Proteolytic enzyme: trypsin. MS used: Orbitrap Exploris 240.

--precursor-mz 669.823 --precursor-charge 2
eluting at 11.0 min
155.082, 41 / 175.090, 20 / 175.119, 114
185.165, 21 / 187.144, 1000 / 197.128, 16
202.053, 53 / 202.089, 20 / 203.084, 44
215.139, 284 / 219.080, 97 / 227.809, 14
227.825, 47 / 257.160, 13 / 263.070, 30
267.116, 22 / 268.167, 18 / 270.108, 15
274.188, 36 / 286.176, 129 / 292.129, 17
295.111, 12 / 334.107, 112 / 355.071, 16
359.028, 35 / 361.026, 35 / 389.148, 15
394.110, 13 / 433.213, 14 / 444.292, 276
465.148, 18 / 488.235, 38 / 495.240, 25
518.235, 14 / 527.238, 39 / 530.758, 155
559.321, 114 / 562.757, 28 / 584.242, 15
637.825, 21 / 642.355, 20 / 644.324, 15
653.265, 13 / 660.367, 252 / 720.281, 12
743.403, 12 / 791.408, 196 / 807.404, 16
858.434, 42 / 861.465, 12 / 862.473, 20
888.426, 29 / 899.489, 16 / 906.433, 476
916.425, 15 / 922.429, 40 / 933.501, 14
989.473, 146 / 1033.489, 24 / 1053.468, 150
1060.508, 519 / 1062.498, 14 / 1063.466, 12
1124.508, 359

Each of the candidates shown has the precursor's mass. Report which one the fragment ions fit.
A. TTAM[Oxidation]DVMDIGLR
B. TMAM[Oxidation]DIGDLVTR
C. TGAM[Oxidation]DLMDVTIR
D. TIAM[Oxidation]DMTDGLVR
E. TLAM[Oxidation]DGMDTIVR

Candidate D: TIAM[Oxidation]DMTDGLVR.

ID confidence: 0.99
Identified fragments: 175.12 y(1)+, 274.19 y(2)+, 444.29 y(4)+, 559.32 y(5)+, 660.37 y(6)+, 791.41 y(7)+, 906.43 y(8)+, 1053.47 y(9)+, 527.24 y(9)++, 1124.51 y(10)+, 562.76 y(10)++, 215.14 b(2)+, 286.18 b(3)+, 433.21 b(4)+, 257.16 y(2)-NH3+, 642.36 y(6)-H2O+, 888.43 y(8)-H2O+, 989.47 y(9)-CH4SO+, 495.24 y(9)-CH4SO++, 518.24 y(9)-H2O++, 1060.51 y(10)-CH4SO+, 530.76 y(10)-CH4SO++, 197.13 b(2)-H2O+, 268.17 b(3)-H2O+, 187.14 a(2)+, 637.83 prec-CH4SO++, 219.08 internal-AM[Oxidation], 263.07 internal-M[Oxidation]D, 334.11 internal-AM[Oxidation]D, 394.11 internal-M[Oxidation]DM, 465.15 internal-AM[Oxidation]DM